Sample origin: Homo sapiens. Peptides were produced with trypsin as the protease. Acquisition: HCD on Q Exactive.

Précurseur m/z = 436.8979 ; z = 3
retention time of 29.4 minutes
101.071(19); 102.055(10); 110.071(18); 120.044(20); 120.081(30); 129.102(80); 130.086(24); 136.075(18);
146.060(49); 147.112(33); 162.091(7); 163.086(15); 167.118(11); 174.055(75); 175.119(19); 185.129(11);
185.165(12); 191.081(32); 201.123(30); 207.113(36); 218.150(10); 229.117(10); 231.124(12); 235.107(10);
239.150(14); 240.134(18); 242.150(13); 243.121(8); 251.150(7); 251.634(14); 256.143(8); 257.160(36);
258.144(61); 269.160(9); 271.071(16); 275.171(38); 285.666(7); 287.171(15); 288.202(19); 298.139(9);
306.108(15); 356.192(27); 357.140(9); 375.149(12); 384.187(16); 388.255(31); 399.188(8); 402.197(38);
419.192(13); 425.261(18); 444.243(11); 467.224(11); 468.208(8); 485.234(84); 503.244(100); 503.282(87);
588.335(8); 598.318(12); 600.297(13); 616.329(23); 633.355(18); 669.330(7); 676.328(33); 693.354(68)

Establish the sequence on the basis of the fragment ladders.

The 3+ precursor ion, m/z 436.8979, has neutral mass 1307.672 Da.

y series, C-terminal end first, starting from the mass of water plus a proton (19.018):
y1 147.112: +128.094 = K
y2 275.171: +128.059 = Q
y3 388.255: +113.084 = L/I
y4 503.282: +115.027 = D
y5 693.354: +190.072 = W(+3.99)
Subtract the last y ion from the whole peptide (MH+): 615.33 = a gap that this step does not resolve

The b-ion series, read from the N-terminus, with a start of 1.007 (one proton):
b? 287.171: +286.164 = a gap that this step does not resolve
b? 402.197: +115.026 = D
b? 503.244: +101.047 = T
b? 616.329: +113.085 = L/I

Sequence with mass gaps: {286.164}DTLW[+3.9949]DLQK. L = Leu or Ile.

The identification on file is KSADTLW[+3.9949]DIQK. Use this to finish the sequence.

KSA weighs 286.164, for the gap of 286.164.
Peptide mass: 1307.672 Da (calculated).

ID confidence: 0.90
Marked peaks:
147.112,y1
275.171,y2
388.255,y3
503.282,y4
693.354,y5
287.171,b3
402.197,b4
503.244,b5
616.329,b6
129.102,y1-H2O
130.086,y1-NH3
257.160,y2-H2O
258.144,y2-NH3
676.328,y5-NH3
269.160,b3-H2O
384.187,b4-H2O
485.234,b5-H2O
243.121,b5-H2O^2+
598.318,b6-H2O
588.335,a6
201.123,int. DI-CO
229.117,int. DI
242.150,int. IQ
306.108,int. W[+3.9949]D
375.149,int. SADT
419.192,int. LW[+3.9949]D
101.071,immonium Q